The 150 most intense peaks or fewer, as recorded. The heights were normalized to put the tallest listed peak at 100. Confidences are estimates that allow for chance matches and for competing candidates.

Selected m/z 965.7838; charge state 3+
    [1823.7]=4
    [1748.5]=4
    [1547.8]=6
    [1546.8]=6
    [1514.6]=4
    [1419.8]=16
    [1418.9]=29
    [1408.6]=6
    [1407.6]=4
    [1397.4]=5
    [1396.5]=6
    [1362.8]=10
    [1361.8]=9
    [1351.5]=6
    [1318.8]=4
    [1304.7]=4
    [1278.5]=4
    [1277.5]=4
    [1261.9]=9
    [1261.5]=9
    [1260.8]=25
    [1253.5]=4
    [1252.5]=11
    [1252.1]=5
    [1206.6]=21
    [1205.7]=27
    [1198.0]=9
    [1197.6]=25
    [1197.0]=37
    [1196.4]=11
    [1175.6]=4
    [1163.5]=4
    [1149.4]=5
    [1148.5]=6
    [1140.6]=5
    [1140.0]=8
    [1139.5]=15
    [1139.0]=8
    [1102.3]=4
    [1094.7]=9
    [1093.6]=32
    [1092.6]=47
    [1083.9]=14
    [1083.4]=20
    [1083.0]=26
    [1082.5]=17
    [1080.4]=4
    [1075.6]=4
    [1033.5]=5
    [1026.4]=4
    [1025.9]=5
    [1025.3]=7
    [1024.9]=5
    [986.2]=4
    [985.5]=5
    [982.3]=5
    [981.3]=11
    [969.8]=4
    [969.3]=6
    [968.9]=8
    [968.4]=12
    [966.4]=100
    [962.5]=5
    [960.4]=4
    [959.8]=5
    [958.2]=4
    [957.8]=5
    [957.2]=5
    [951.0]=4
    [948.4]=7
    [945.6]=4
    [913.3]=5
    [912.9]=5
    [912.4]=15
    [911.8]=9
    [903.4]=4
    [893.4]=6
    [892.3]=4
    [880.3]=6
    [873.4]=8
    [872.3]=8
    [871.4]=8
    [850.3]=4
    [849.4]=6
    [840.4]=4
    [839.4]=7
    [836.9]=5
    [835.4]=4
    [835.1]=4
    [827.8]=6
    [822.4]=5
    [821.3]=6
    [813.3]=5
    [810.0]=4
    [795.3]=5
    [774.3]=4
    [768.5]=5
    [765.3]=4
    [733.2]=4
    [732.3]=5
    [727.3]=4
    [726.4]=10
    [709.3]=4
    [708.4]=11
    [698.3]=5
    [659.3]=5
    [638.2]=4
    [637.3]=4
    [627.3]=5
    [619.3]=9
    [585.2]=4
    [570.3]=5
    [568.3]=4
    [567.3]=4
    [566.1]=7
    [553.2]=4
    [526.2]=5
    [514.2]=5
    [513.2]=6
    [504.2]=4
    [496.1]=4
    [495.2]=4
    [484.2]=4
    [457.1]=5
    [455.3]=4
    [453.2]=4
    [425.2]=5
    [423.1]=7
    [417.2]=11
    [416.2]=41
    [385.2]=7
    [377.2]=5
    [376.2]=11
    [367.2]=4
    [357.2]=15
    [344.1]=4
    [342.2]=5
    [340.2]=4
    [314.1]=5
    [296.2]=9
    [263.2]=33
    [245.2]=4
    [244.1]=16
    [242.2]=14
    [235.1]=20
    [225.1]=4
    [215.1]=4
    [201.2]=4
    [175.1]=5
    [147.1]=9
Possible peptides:
- DFLQDIDLIC[Carbamidomethyl]SNALEYNPDKDPGDK - near certain, 99%
Formula: C125H191N31O46S; Theoretical neutral mass: 2894.3280 Da; Intensity explained: 24%; Bond coverage: 16 of 24; Protein match: ATPase family, AAA domain containing 2B (Atad2b, E9Q166); Position in protein: 1024-1048; Precursor neutral mass: 2894.330 Da
What each peak is: 147.1 (y(1)), 235.1 (a(2)), 263.2 (b(2)), 376.2 (b(3)), 416.2 (y(4)), 417.2 (y(4) 13C), 504.2 (b(4)), 513.2 (y(5)-H2O), 619.3 (b(5)), 659.3 (y(6)), 732.3 (b(6)), 774.3 (y(7)), 810.0 (b(14)++), 871.4 (y(8)), 911.8 (y(16)++), 960.4 (b(8)), 968.4 (y(17)++ or y(9)-NH3), 985.5 (y(9)), 1024.9 (y(18)++), 1083.0 (y(19)++), 1139.0 (y(20)++), 1148.5 (y(10)), 1149.4 (y(10) 13C), 1197.0 (y(21)++), 1260.8 (y(22)++), 1277.5 (y(11)), 1278.5 (y(11) 13C)

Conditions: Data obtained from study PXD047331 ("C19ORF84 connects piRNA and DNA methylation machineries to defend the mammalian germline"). Sampled organism(s): Mus musculus. enzyme=trypsin. Precursors were fragmented using HCD; instrument: Orbitrap Fusion Lumos. MS2 resolution: low (0.5 m/z tolerance).